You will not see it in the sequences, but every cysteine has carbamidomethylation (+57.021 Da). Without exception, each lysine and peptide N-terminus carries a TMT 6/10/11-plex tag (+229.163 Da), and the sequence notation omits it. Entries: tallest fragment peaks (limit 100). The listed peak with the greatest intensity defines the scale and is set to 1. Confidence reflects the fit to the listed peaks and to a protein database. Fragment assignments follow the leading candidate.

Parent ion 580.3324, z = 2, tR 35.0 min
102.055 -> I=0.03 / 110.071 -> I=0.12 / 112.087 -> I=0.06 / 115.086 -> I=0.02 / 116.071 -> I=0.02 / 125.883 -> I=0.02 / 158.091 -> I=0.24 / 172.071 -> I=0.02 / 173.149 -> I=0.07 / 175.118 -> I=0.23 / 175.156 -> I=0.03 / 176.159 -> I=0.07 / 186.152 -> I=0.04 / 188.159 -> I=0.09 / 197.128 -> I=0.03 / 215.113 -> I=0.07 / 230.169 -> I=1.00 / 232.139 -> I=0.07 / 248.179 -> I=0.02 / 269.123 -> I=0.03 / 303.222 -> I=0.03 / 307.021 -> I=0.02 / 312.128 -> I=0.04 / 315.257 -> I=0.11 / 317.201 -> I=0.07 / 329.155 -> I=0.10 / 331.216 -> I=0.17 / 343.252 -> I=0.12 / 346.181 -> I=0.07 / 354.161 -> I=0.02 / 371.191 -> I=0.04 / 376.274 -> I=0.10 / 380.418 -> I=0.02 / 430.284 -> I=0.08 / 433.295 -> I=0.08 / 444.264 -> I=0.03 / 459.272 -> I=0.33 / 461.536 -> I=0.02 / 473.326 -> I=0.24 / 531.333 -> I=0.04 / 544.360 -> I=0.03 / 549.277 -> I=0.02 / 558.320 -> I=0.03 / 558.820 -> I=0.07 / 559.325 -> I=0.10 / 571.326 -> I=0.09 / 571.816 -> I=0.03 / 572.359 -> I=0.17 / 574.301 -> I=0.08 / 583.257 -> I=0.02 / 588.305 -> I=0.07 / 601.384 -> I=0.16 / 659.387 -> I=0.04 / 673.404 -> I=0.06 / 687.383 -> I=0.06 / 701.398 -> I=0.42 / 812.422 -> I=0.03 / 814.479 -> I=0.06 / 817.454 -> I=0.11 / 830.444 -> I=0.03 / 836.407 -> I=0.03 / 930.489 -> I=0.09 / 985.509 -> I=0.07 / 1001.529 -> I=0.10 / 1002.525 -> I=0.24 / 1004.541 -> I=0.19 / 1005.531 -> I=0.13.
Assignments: 230.17 = cleaved tag; 701.40 = b4; 459.27 = b2; 158.09 = y1-NH3; 175.12 = y1; 572.36 = b3; 331.22 = b1; 329.16 = y3-NH3; 571.33 = parent-H2O^2; 232.14 = y2; 588.31 = y5; 346.18 = y3; 215.11 = y2-NH3; 112.09 = imm. R-NH3; 814.48 = b5; 673.40 = a4; 371.19 = int QLE; 571.82 = parent-NH3^2; 303.22 = a1; 812.42 = y7-NH3; 544.36 = a3; 102.06 = imm. E
Candidate peptides:
1. TQLEINGR	secure
Modifications: only the fixed ones
Elemental formula: C46[13C]4H87N14[15N]O16
Calculated mass: 1158.6560 Da
Mass error: -4.9 ppm
Cleavages seen: 7 of 7
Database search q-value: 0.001
Neutral mass: 1158.650 Da

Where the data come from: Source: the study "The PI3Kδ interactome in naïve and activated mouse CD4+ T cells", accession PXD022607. Sample source (organism): Mus musculus. Affinity purification of biotin-tagged PI3K p110δ from primary mouse CD4+ T cells, compared with control purifications from BirA-only mice, identifies the p110δ interactome. Purifications from unstimulated and TCR-stimulated cells were compared, and the interactome of naïve CD4+ T cells was compared with that of IL-2-expanded T cell blasts. Three independent experiments were TMT10plex-labelled and pooled. The sample: material: CD4+ T cell blasts; extract: streptavidin affinity purification; mixed: p110δ-AviTag vs control pull-down, unstimulated vs TCR-stimulated. The proteins were cleaved with trypsin. The spectra come from Q Exactive Plus, and fragmentation was by HCD.